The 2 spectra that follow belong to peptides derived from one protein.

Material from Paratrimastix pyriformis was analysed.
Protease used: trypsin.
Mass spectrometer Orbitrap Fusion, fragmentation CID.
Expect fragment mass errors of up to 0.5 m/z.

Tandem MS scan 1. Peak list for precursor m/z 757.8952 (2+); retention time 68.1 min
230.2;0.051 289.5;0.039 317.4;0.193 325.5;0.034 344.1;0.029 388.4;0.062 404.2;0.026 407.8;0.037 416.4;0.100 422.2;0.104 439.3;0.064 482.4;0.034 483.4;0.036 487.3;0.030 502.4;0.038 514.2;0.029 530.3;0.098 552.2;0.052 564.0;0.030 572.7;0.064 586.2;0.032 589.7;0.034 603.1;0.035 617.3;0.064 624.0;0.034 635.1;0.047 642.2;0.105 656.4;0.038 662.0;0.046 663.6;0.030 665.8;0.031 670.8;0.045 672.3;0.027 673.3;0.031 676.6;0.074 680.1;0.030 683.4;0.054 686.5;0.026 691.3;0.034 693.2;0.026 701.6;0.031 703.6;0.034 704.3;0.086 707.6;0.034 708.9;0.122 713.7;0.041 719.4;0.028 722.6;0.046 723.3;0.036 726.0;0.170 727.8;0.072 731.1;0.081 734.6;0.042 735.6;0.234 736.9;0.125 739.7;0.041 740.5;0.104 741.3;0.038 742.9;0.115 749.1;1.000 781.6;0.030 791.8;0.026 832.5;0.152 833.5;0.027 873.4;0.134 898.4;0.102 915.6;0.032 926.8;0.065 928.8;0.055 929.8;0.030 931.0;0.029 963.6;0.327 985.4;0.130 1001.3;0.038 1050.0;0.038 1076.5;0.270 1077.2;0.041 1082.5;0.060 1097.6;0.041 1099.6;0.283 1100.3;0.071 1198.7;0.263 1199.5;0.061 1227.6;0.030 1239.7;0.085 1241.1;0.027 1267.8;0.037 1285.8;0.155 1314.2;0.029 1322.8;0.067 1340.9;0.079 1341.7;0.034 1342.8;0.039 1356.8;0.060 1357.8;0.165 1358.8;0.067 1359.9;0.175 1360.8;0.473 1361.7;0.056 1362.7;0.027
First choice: [TMT6plex]-SVNSSQMIYTR, 0.99
Annotated peaks:
  317.4 b1
  388.4 a2
  416.4 b2
  422.2 y3-NH3
  439.3 y3
  502.4 a3
  530.3 b3
  617.3 b4
  683.4 y5
  686.5 b5-H2O
  704.3 b5
  749.1 precursor-H2O^2+
  832.5 b6
  833.5 b6 isotope
  898.4 y7
  963.6 b7
  985.4 y8
  1076.5 b8
  1082.5 y9-NH3
  1099.6 y9
  1198.7 y10
  1199.5 y10 isotope
  1239.7 b9
  1322.8 b10-H2O
  1340.9 b10

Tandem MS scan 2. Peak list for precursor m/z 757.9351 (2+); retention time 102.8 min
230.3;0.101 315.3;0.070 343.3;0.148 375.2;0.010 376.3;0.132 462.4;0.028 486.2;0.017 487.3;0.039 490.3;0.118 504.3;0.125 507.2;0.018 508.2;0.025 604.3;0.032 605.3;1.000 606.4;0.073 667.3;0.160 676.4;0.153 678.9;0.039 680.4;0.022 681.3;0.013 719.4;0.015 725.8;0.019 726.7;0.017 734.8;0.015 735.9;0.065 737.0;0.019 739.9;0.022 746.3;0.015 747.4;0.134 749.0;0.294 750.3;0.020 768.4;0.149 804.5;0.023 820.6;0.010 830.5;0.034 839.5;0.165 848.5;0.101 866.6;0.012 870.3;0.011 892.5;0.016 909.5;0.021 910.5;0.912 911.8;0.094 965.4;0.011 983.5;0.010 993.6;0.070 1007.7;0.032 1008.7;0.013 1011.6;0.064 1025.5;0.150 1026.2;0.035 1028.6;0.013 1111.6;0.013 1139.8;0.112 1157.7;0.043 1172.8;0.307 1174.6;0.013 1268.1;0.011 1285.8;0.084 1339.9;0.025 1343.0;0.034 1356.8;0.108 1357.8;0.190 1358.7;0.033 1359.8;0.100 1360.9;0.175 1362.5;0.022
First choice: [TMT6plex]-LFDAATYQK[TMT6plex], 0.99
Annotated peaks:
  315.3 a1
  343.3 b1
  376.3 y1
  462.4 a2
  487.3 y2-NH3
  490.3 b2
  504.3 y2
  605.3 b3
  606.4 b3 isotope
  667.3 y3
  676.4 b4
  747.4 b5
  749.0 precursor-H2O^2+
  768.4 y4
  830.5 b6-H2O
  839.5 y5
  848.5 b6
  910.5 y6
  993.6 b7-H2O
  1007.7 y7-H2O
  1008.7 y7-H2O isotope
  1011.6 b7
  1025.5 y7
  1172.8 y8

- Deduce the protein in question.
  40S ribosomal protein S25 (PAPYR_1812, A0ABQ8UUD8).

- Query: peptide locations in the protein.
  LFDAATYQK (36-44), SVNSSQMIYTR (88-98).

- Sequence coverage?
  covered=20; length=112 residues; coverage=18%